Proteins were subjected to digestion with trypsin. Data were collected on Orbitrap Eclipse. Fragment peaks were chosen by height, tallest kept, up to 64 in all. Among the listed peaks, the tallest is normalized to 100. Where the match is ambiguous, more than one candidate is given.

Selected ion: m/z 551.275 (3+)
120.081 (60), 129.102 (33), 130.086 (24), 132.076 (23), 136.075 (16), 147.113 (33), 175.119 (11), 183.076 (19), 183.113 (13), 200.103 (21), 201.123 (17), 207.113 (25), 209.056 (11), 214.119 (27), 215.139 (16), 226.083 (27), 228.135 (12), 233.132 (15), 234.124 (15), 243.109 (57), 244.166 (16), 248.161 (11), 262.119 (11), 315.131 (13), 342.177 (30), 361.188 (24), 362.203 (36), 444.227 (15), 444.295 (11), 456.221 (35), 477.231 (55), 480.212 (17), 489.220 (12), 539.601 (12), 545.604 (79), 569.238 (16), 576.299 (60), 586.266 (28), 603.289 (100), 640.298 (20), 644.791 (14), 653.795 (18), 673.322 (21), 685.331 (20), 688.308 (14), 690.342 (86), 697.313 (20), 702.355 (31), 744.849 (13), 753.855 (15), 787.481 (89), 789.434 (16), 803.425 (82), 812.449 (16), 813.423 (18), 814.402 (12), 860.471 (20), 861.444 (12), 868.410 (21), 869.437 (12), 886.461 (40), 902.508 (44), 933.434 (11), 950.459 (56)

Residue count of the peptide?
Residue count: 14.

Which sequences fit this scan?
NQVNFVM(+15.99)LNVDNTK
Chance of being right: 0.99

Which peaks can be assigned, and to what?
y1 = 147.11 | y2 = 248.16 | y3 = 362.20 | y4 = 477.23 | y5 = 576.30 | y6 = 690.34 | y7 = 803.43 | y8 = 950.46 | b2 = 243.11 | b3 = 342.18 | b4 = 456.22 | b5 = 603.29 | b6 = 702.36 | y1-H2O = 129.10 | y1-NH3 = 130.09 | y8-CH4SO = 886.46 | y8-NH3 = 933.43 | b2-NH3 = 226.08 | b5-NH3 = 586.27 | b6-NH3 = 685.33 | parent-NH3^3 = 545.60 | int(VN) = 214.12 | int(QV) = 228.14 | int(NF-CO) = 234.12 | int(NF) = 262.12 | int(VNF) = 361.19 | imm F = 120.08

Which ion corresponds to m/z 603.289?
m/z: 603.289 | Ion: b5 | Description: the first 5 residues (NQVNF), charge 1+

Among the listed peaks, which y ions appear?
y1, y2, y3, y4, y5, y6, y7 and y8.